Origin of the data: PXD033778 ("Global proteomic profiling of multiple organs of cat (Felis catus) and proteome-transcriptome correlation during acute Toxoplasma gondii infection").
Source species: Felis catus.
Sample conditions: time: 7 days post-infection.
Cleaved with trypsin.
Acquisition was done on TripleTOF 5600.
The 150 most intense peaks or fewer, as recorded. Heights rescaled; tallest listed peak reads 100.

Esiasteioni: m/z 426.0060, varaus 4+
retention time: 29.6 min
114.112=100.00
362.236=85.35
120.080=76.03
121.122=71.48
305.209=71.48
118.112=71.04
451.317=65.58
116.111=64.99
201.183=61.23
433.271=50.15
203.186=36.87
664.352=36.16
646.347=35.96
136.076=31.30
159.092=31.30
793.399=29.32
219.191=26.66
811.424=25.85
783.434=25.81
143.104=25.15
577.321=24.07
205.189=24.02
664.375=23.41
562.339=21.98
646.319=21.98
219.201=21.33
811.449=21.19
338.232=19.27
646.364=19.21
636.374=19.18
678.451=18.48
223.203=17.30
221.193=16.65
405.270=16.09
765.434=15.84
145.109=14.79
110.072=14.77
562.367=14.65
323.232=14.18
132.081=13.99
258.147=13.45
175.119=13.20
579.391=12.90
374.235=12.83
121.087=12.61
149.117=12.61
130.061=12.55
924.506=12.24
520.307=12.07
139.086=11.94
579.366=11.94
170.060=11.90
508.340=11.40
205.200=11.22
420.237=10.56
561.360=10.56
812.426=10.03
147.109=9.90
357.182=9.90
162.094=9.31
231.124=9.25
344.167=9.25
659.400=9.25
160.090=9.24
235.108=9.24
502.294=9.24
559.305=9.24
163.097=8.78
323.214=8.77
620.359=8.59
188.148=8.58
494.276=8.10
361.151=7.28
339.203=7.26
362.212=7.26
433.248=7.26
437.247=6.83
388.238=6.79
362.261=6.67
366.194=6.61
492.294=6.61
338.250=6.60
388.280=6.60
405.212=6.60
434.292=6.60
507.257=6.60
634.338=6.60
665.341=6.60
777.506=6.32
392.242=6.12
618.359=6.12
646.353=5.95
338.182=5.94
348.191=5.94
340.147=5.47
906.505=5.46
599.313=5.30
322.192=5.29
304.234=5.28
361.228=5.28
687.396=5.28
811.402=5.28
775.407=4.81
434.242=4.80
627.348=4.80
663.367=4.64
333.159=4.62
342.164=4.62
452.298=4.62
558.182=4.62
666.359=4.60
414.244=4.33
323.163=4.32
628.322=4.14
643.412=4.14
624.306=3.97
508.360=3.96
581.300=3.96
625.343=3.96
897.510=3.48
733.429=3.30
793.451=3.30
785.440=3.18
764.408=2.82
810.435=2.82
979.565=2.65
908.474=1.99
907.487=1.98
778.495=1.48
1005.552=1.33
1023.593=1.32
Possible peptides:
  [iTRAQ8plex]-GASGSFIVVQK[iTRAQ8plex] (99%)
Chemical formula: C63[13C]14H129N19[15N]2O21
Bonds covered: 10 of 10
From protein: Heterochromatin protein 1-binding protein 3 (HP1BP3, A0ABI8A7Z1)
Position in protein: 223-233
Protein's organism: Felis catus
Stretches of unproven order: none
Identified fragments:
mz,ion
451.32,y1+
579.37,y2+
678.45,y3+
777.51,y4+
362.24,b1+
433.27,b2+
520.31,b3+
577.32,b4+
664.35,b5+
811.42,b6+
924.51,b7+
1023.59,b8+
434.29,y1-NH3+
562.34,y2-NH3+
502.29,b3-H2O+
559.31,b4-H2O+
646.35,b5-H2O+
793.40,b6-H2O+
906.51,b7-H2O+
1005.55,b8-H2O+
405.27,a2+
348.19,internal-SFI
405.21,internal-GSFI
114.11,tag reporter
116.11,tag reporter
118.11,tag reporter
121.12,tag reporter
812.43,b6+ isotope